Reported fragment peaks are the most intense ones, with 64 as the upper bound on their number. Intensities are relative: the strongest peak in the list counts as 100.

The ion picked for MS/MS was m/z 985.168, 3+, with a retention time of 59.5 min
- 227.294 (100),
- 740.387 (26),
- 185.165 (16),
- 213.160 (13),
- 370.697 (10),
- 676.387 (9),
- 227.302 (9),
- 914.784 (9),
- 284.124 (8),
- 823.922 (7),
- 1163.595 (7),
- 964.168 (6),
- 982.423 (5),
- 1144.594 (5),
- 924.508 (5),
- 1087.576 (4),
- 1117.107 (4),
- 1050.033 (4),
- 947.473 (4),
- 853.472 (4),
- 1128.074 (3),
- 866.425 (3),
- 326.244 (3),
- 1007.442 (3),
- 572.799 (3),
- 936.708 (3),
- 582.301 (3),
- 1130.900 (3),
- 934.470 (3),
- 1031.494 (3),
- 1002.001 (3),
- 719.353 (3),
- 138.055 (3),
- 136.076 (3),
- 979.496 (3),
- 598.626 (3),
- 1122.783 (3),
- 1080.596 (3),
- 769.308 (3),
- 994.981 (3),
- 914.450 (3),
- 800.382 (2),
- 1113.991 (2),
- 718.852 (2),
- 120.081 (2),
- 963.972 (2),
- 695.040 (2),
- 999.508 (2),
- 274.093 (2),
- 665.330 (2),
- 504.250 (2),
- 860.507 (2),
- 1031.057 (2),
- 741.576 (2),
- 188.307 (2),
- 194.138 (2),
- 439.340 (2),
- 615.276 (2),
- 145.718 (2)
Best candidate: IVLDSGDGVTHNVPIYEGYALPHAIM(ox)R
Match confidence: 70%
Alternative assignments: IVLDSGDGVTHNVPIYEGYALP(ox)HAIMR (15%)
Interpreted peaks (best match):
- 227.294 (100) "?",
- 740.387 (26) "y6+",
- 185.165 (16) "a2+",
- 213.160 (13) "b2+",
- 370.697 (10) "y6++",
- 676.387 (9) "y6-CH4SO+",
- 227.302 (9) "?",
- 914.784 (9) "?",
- 284.124 (8) "?",
- 823.922 (7) "y14++",
- 1163.595 (7) "?",
- 964.168 (6) "?",
- 982.423 (5) "?",
- 1144.594 (5) "y10+",
- 924.508 (5) "y8+",
- 1087.576 (4) "y9+",
- 1117.107 (4) "?",
- 1050.033 (4) "?",
- 947.473 (4) "y26+++",
- 853.472 (4) "y7+",
- 1128.074 (3) "?",
- 866.425 (3) "?",
- 326.244 (3) "b3+",
- 1007.442 (3) "?",
- 572.799 (3) "y10++",
- 936.708 (3) "?",
- 582.301 (3) "?",
- 1130.900 (3) "?",
- 934.470 (3) "?",
- 1031.494 (3) "?",
- 1002.001 (3) "?",
- 719.353 (3) "y12++ 13C",
- 138.055 (3) "?",
- 136.076 (3) "immonium Y",
- 979.496 (3) "precursor-NH3+++",
- 598.626 (3) "?",
- 1122.783 (3) "?",
- 1080.596 (3) "y10-CH4SO+",
- 769.308 (3) "?",
- 994.981 (3) "?",
- 914.450 (3) "y25+++",
- 800.382 (2) "?",
- 1113.991 (2) "?",
- 718.852 (2) "y12++",
- 120.081 (2) "?",
- 963.972 (2) "?",
- 695.040 (2) "?",
- 999.508 (2) "?",
- 274.093 (2) "?",
- 665.330 (2) "?",
- 504.250 (2) "?",
- 860.507 (2) "y8-CH4SO+",
- 1031.057 (2) "?",
- 741.576 (2) "?",
- 188.307 (2) "?",
- 194.138 (2) "?",
- 439.340 (2) "?",
- 615.276 (2) "?",
- 145.718 (2) "?"

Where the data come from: Material from Homo sapiens was analysed. Protease used: trypsin. Tandem mass spectra were obtained on Orbitrap Exploris 480 by means of HCD fragmentation.